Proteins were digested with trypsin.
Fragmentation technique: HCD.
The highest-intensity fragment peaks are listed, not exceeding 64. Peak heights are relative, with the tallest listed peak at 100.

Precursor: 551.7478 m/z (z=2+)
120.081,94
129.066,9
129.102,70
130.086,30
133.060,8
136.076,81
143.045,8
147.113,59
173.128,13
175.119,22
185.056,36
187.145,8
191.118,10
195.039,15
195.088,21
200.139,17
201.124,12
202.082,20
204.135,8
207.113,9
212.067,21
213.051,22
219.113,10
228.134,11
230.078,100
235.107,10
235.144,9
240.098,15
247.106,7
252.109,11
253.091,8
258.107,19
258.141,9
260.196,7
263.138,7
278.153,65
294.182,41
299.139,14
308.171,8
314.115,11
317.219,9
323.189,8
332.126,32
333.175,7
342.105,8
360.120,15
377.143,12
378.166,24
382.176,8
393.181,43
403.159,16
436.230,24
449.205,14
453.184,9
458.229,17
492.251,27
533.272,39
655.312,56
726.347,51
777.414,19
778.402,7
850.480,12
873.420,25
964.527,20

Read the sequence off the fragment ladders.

The precursor m/z of 551.7478 at charge 2+ translates to a neutral mass of 1101.481 Da.

For the y series, read from the C-terminus and start from water plus a proton (19.018):
y1 147.113: +128.095 = K
y2 278.153: +131.040 = M
y3 393.181: +115.028 = D
y4 492.251: +99.070 = V
y5 655.312: +163.061 = Y
y6 726.347: +71.035 = A
y7 873.420: +147.073 = F
End of the y ladder to MH+: 229.07 = a mass that would fit D + N

b ladder (N-terminus first), start = proton (1.007):
b2 230.078: +229.071 = a mass that would fit D + N
b3 377.143: +147.065 = F

Combined: {229.071}FAYVDMK. These steps give only the mass of each gap.

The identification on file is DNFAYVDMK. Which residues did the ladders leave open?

Gap 229.071 -> DN (229.070)
The whole peptide comes to 1101.480 Da, against 1101.481 measured.

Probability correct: 0.99
Fragment ions: b(2) = 230.08 | imm(F) = 120.08 | imm(Y) = 136.08 | y(1)-18 = 129.10 | y(2) = 278.15 | y(1) = 147.11 | y(5) = 655.31 | y(6) = 726.35 | y(3) = 393.18 | y(1)-17 = 130.09 | y(4) = 492.25 | y(7) = 873.42 | internal YVD = 378.17 | b(2)-17 = 213.05 | b(2)-18 = 212.07 | a(2) = 202.08 | b(3)-17 = 360.12 | internal AYVD = 449.21 | b(3) = 377.14 | internal AY = 235.11 | internal FA-28 = 191.12 | internal FA = 219.11 | internal YV-28 = 235.14 | internal AY-28 = 207.11 | internal FAY = 382.18 | internal YV = 263.14